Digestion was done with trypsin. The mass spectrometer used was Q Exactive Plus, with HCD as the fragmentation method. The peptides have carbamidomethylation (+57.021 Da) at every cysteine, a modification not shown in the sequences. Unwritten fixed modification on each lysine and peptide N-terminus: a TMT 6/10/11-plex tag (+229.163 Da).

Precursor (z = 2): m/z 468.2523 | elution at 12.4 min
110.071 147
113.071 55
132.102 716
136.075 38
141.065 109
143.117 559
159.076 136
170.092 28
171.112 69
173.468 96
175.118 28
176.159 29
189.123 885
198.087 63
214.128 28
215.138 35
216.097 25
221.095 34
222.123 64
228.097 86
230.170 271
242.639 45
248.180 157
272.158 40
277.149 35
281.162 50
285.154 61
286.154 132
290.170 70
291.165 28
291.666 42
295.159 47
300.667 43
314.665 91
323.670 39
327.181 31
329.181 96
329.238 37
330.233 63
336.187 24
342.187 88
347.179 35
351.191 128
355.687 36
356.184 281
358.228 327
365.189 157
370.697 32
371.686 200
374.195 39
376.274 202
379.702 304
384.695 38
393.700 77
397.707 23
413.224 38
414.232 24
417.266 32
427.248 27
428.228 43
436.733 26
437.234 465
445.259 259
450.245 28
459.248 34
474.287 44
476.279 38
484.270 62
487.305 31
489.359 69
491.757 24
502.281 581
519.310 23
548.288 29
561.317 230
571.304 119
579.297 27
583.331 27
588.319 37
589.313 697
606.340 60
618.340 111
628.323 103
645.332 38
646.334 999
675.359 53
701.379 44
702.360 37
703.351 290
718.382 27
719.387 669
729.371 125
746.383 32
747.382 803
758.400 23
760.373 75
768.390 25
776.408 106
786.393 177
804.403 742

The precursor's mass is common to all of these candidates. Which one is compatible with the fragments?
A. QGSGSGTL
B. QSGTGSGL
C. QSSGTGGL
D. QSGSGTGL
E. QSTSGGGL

D
Matched b and y ions: 7 for A, 7 for B, 7 for C, 10 for D and 6 for E.

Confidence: near certain
Fragment annotation: 646.33: b5, 189.12: y2, 747.38: b6, 804.40: b7, 132.10: y1, 589.31: b4, 719.39: a6, 502.28: b3, 358.23: b1, 230.17: intact tag, 445.26: b2, 561.32: a4, 786.39: b7-H2O, 159.08: int GT, 729.37: b6-H2O, 571.30: b4-H2O, 618.34: a5, 141.07: int GT-H2O, 776.41: a7, 628.32: b5-H2O, 329.18: y4-H2O, 290.17: y3, 171.11: y2-H2O, 330.23: a1, 198.09: int GTG-H2O, 484.27: b3-H2O, 474.29: a3, 428.23: b2-NH3, 272.16: y3-H2O, 459.25: prec-H2O²⁺, 417.27: a2, 427.25: b2-H2O, 216.10: int GTG